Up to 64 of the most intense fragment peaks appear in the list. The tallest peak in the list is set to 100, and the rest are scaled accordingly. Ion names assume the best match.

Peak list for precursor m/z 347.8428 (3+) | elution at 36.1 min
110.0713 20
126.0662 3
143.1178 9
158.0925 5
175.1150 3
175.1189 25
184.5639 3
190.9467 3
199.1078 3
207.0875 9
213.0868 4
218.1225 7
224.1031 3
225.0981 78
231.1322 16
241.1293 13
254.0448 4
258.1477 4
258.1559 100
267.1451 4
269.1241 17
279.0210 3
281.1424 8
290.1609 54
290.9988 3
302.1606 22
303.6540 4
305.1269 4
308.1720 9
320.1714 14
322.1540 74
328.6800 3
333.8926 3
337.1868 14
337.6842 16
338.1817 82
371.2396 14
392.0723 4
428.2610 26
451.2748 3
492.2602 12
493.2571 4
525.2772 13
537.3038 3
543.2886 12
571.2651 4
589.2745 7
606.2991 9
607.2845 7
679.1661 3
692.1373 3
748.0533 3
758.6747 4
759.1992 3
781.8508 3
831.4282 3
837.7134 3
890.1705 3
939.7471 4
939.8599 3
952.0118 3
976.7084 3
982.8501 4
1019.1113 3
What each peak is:
258.1559,y2-CH4SO
338.1817,b3
225.0981,b2
322.1540,y2
428.2610,y4-CH4SO
175.1189,y1
110.0713,H immonium
320.1714,b3-H2O
371.2396,y3-CH4SO
543.2886,y5-CH4SO
492.2602,y4
207.0875,b2-H2O
589.2745,b6-H2O
218.1225,b4++
607.2845,b6
158.0925,y1-NH3
305.1269,y2-NH3
213.0868,internal-PD
Proposed peptide: HSLPDGIM(ox)R
Match probability: 99%
Could also be: none found
Precursor error: -0.7 ppm
Protein match: Adenosylhomocysteinase (CHLRE_03g204250v5, A8IXE0)
Protein positions: 245-253
Protein's organism: Chlamydomonas reinhardtii
Measured neutral mass: 1040.507 Da

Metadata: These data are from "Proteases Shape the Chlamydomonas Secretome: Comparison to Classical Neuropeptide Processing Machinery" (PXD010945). The biological source of the sample is Chlamydomonas reinhardtii. Soluble secretome of mating Chlamydomonas reinhardtii gametes (plus and minus mixed) was analysed to find proteases and cleaved extracellular matrix proteins such as pherophorins. Proteins were fractionated by SDS-PAGE gel slices and identified by LC-MS/MS. Runs are replicate secretome preparations without a comparison between conditions. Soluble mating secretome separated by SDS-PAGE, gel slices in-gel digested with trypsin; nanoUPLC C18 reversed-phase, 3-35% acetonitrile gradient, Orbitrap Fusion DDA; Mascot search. Experimental condition: material: soluble secretome of mating gametes; extract: SDS-PAGE gel slice, tryptic digest. Protease for the digest: trypsin. Data were collected on Orbitrap Fusion.